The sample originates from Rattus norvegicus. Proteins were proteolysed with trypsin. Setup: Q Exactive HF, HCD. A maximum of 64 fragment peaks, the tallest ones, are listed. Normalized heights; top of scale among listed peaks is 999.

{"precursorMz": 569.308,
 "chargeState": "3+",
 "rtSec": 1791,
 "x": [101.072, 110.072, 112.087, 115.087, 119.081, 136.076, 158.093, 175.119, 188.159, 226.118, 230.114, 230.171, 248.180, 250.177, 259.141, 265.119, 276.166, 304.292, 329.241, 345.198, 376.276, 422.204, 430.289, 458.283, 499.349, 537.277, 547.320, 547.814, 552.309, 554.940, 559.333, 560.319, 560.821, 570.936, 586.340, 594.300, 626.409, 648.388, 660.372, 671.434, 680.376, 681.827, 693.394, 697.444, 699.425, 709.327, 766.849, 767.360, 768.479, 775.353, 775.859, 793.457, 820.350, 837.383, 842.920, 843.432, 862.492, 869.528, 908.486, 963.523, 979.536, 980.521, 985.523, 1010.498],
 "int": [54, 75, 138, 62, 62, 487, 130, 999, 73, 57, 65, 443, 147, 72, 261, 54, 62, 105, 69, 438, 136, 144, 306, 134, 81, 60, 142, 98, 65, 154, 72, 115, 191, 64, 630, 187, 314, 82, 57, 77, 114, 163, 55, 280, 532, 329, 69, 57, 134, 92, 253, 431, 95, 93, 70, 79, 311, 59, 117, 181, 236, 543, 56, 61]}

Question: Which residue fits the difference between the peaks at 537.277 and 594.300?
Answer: Gap 57.023: glycine (G), residue mass 57.021.

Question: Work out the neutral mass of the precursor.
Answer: 1704.902 Da, obtained as 3 × (m/z − 1.00728).

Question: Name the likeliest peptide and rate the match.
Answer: (tmt)-VTPVAATQDGFTNR
Reliability: firm, 98%
Other possibilities: -

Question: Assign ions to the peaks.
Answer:
Imm-Q 101.072
Imm-R-NH3 112.087
y1-NH3 158.093
y1 175.119
tag ion 230.171
b1 329.241
b2 430.289
a3 499.349
y4 537.277
y5 594.300
b4 626.409
b5 697.444
y6 709.327
b6 768.479
y7-NH3 820.350
y7 837.383
b7 869.528

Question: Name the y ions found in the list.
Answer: y1, y4, y5, y6 and y7.